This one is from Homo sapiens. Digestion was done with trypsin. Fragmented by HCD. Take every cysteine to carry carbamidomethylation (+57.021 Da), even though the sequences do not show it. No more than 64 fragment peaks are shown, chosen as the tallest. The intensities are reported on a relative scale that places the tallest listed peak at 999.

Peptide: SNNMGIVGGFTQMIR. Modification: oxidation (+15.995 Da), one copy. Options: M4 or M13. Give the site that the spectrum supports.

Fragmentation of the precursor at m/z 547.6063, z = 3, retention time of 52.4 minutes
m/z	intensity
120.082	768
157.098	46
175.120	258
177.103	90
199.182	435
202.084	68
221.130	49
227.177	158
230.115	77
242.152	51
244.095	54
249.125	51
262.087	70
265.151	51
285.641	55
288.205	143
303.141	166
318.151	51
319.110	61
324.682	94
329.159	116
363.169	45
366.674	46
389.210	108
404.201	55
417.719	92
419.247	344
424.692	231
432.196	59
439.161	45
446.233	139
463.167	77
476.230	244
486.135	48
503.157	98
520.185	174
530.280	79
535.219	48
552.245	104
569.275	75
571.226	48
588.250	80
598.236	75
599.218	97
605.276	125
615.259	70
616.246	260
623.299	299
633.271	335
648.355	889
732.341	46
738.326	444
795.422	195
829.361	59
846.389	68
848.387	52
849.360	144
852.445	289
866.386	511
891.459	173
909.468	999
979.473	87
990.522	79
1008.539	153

M4 carries the modification: SNNM[Oxidation]GIVGGFTQMIR. Ion(s) y3 at 419.247, y5 at 648.355 and y8 at 909.468: match for M4, no match for M13.

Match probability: 99%
Identified fragments: {"y1": 175.120, "y2": 288.205, "y3": 419.247, "y5": 648.355, "y5++": 324.682, "y6": 795.422, "y7": 852.445, "y8": 909.468, "y9": 1008.539, "b2": 202.084, "b4": 463.167, "b5": 520.185, "b6": 633.271, "b7": 732.341, "b9": 846.389, "y4-NH3": 530.280, "y6-H2O++": 389.210, "y7-H2O++": 417.719, "y8-H2O": 891.459, "y8-H2O++": 446.233, "y9-H2O": 990.522, "b5-NH3": 503.157, "b6-CH4SO": 569.275, "b6-H2O": 615.259, "b6-NH3": 616.246, "b9-NH3": 829.361, "a6": 605.276, "int(VG)": 157.098, "int(FT-CO)": 221.130, "int(TQ)": 230.115, "int(FT)": 249.125, "int(NM[Oxidation])": 262.087, "int(M[Oxidation]GI)": 318.151, "int(NM[Oxidation]G)": 319.110, "int(GGFT)": 363.169, "int(NM[Oxidation]GI)": 432.196, "Imm-F": 120.082}